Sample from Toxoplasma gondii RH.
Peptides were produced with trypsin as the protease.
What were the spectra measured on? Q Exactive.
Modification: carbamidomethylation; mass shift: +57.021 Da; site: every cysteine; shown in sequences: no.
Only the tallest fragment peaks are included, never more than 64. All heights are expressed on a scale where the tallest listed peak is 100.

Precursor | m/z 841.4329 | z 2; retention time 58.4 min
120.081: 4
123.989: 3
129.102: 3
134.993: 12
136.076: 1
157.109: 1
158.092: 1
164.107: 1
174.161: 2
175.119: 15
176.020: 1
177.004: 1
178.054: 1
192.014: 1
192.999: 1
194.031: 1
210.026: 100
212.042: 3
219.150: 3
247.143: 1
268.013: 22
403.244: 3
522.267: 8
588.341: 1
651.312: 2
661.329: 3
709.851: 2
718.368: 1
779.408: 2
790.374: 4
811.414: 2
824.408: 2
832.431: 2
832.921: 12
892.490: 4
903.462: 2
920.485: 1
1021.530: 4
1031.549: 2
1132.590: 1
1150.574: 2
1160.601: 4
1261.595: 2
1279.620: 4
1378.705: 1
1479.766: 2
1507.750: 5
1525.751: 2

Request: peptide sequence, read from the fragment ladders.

The precursor sits at m/z 841.4329 with charge 2+, so the neutral mass is 1680.851 Da.

The y ions, taken from the C-terminus, build up from water plus a proton (19.018):
y1 175.119: +156.101 = R
y? 522.267: +347.148 = an unread stretch
y? 651.312: +129.045 = E
y? 779.408: +128.096 = K
y? 892.490: +113.082 = L/I
y? 1021.530: +129.040 = E
y? 1150.574: +129.044 = E
y? 1279.620: +129.046 = E
Gap between the last y ion and the whole peptide (MH+): 402.24 = an unread stretch

b series from the N-terminal end, starting value H+ (1.007):
b2 247.143: +246.136 = possibly F + V
b3 403.244: +156.101 = R
b5 661.329: +258.085 = a gap consistent with E + E
b6 790.374: +129.045 = E
b7 903.462: +113.088 = L/I
b8 1031.549: +128.087 = K
b9 1160.601: +129.052 = E
b11 1378.705: +218.104 = possibly A + F
b12 1507.750: +129.045 = E
Going from the last b ion to the whole peptide (MH+ minus water): 156.10 = R

Result: [246.136 Da]REEELKE[218.104 Da]ER, incomplete where a mass is shown. L is written for L/I.

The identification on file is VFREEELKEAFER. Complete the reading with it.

246.136: VF, 246.137 by calculation
218.104: AF, 218.106 by calculation
Peptide mass: 1680.847 Da (calculated).

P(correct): 0.99
Interpreted peaks: [(175.119, "y1"), (522.267, "y4"), (651.312, "y5"), (779.408, "y6"), (892.490, "y7"), (1021.530, "y8"), (1150.574, "y9"), (1279.620, "y10"), (718.368, "y11^2"), (247.143, "b2"), (403.244, "b3"), (661.329, "b5"), (790.374, "b6"), (903.462, "b7"), (1031.549, "b8"), (1160.601, "b9"), (1378.705, "b11"), (1507.750, "b12"), (157.109, "y1-H2O"), (158.092, "y1-NH3"), (1261.595, "y10-H2O"), (709.851, "y11-NH3^2"), (219.150, "a2"), (832.431, "prec-H2O^2"), (832.921, "prec-NH3^2"), (120.081, "imm(F)")]